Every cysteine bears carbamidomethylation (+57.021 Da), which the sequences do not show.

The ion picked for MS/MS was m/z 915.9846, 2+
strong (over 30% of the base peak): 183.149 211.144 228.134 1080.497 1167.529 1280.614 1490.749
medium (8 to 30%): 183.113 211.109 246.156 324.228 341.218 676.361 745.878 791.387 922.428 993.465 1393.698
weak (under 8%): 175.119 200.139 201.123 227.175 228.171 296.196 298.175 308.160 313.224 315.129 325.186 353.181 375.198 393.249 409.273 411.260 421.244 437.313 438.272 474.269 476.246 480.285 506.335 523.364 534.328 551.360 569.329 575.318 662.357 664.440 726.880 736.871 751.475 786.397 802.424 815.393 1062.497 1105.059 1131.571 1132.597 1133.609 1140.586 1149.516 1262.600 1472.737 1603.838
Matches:
- LNIPLLSSAMDTVTEAR, secure, 99%
PTMs: none | Chemical formula: C78H135N21O27S | Calculated mass: 1829.9557 Da | Error: -0.6 ppm | Explained intensity: 92% | Bonds covered: 15 of 16 | Species: Ruegeria pomeroyi | Order not shown by the fragments: L1-N2
Assignments: y(1) +R (175.119), y(2) +A (246.156), y(3) +E (375.198), y(4) +T (476.246), y(5) +V (575.318), y(6) +T (676.361), y(7) +D (791.387), y(8) +M (922.428), y(9) +A (993.465), y(10) +S (1080.497), y(11) +S (1167.529), y(12) +L (1280.614), y(13) +L (1393.698), y(14) +P (1490.749), y(14)^2 (745.878), y(15) +I (1603.838), y(15)^2 (802.424), b(2) +LN (228.134), b(3) +I (341.218), b(4) +P (438.272), b(5) +L (551.360), b(6) +L (664.440), b(7) +S (751.475), y(10)-18 (1062.497), y(11)-18 (1149.516), y(12)-18 (1262.600), y(14)-18 (1472.737), y(14)-18^2 (736.871), b(2)-17 (211.109), b(4)-17 (421.244), b(5)-17 (534.328), a(2) (200.139), a(3) (313.224), int(LS-18) (183.113), int(IP-28) (183.149), int(LS) (201.123), int(IP) (211.144), int(LL) (227.175), int(IPL) (324.228), int(NIP) (325.186), int(PLLS) (411.260), int(IPLL) (437.313), int(PLLSSA) (569.329)

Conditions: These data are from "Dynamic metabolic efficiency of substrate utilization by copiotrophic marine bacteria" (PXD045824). The study's record names Alteromonas macleodii and Ruegeria pomeroyi DSS-3. Experimental condition: strain: DSS-3; material: cells; medium: acetate. The proteins were cleaved with trypsin. For these measurements the instrument was Orbitrap Fusion.